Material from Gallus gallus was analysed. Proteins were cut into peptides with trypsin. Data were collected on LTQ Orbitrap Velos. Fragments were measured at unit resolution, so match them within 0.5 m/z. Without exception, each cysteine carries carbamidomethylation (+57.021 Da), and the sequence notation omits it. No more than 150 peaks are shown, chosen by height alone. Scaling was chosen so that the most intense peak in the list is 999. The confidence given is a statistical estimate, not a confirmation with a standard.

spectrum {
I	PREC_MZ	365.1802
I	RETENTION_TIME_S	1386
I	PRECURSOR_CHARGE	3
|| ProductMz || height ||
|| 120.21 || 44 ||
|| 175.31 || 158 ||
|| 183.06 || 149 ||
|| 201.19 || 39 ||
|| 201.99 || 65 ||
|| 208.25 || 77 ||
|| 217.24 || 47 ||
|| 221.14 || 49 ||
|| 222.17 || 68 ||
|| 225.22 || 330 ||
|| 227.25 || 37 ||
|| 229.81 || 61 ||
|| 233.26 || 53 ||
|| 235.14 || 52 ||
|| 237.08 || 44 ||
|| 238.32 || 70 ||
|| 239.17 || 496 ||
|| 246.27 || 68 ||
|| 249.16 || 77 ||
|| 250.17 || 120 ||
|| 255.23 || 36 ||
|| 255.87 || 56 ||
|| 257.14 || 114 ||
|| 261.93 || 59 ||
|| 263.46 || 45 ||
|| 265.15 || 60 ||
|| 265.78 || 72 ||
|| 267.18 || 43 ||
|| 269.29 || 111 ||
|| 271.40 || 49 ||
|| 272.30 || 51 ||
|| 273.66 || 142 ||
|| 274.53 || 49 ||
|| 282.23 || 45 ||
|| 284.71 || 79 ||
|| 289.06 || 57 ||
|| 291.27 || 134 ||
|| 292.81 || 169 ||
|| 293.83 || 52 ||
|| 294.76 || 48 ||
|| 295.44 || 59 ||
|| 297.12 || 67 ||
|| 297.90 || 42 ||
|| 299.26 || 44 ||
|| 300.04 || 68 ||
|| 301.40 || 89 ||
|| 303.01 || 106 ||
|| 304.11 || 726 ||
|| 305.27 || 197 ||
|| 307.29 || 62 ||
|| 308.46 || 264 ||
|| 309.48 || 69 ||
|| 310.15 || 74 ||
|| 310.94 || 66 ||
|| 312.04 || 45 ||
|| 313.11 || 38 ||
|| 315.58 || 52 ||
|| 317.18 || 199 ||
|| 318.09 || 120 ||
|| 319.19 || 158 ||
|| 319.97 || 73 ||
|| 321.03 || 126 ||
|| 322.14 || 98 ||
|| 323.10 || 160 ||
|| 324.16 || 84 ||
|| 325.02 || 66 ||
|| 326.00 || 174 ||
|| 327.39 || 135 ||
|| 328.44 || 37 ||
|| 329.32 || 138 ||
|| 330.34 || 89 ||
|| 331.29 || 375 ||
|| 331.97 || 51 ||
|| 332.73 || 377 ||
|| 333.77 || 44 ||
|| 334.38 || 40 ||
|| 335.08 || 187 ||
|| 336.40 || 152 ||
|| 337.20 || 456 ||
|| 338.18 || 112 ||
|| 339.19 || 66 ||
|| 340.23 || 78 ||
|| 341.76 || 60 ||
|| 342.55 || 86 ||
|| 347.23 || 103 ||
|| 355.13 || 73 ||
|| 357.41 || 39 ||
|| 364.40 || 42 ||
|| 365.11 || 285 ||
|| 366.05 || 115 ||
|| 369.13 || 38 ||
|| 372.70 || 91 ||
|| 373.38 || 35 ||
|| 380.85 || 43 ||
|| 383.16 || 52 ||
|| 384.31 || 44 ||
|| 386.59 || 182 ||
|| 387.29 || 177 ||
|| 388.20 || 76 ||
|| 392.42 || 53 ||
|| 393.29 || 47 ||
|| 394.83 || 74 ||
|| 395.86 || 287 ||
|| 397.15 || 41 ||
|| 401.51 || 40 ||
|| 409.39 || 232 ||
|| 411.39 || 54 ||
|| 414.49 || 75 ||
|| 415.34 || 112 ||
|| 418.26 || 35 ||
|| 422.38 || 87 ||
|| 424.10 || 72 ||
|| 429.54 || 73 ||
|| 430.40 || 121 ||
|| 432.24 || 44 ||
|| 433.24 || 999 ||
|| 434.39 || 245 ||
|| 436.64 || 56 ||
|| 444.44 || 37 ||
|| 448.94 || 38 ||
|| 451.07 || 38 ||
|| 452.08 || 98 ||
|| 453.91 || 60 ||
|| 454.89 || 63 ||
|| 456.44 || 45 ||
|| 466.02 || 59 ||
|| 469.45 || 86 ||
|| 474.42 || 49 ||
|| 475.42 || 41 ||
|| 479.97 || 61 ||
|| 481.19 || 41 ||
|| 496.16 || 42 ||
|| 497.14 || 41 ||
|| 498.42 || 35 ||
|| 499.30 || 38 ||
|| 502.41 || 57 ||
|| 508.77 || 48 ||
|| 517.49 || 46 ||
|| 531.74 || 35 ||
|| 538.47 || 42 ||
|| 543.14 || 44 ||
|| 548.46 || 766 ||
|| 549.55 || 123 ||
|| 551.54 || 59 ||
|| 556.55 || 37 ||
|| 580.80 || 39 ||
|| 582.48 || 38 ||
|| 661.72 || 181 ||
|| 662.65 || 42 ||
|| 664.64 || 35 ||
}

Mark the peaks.
175.31 (y1 +R), 304.11 (y2 +E), 273.66 (y4(2+) +LE), 469.45 (y7(2+) +FED), 548.46 (b4), 331.29 (y5(2+) or b5(2+)), 395.86 (y6(2+) or b6(2+)), 415.34 (b3-H2O or y3-H2O), 433.24 (y3 or b3), 120.21 (F immonium), 549.55 (b4+i)

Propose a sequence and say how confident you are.
RFEDLEER [98%]